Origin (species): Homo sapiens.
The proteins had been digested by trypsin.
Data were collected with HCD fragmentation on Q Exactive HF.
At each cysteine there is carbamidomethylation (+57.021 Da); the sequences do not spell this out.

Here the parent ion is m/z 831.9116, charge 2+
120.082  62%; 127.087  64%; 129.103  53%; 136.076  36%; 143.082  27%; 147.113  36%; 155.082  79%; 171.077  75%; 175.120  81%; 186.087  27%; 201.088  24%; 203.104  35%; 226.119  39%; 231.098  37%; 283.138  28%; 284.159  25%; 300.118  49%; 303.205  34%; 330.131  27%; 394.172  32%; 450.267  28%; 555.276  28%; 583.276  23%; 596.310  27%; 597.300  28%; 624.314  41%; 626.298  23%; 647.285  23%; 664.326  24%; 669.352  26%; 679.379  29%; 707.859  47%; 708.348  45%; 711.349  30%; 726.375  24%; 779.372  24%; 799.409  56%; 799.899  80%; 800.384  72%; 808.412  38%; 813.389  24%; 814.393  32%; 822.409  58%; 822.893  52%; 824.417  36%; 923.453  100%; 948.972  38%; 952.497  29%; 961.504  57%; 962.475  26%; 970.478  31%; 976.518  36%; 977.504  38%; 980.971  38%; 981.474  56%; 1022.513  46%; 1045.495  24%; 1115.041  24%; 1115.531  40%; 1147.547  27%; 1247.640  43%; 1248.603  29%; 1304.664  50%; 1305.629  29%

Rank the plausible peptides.
TEQGPQVDETQFK[Formyl]K
Confidence: 90%
Not ruled out: -

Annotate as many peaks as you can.
120.082 [immonium F] | 129.103 [y1-18] | 147.113 [y1] | 203.104 [a2] | 231.098 [b2] | 303.205 [y2] | 450.267 [y3] | 624.314 [y10^2+] | 679.379 [y5] | 707.859 [y12-18^2+] | 708.348 [y12-17^2+] | 808.412 [y6] | 822.893 [parent-18^2+] | 923.453 [y7] | 1022.513 [y8] | 1247.640 [y10] | 1304.664 [y11]

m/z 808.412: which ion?
The signal at m/z 808.412 corresponds to y6, namely the last 6 residues (ETQFKK), charge 1+.

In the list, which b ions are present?
b2.

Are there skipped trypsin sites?
Missed cleavages: none.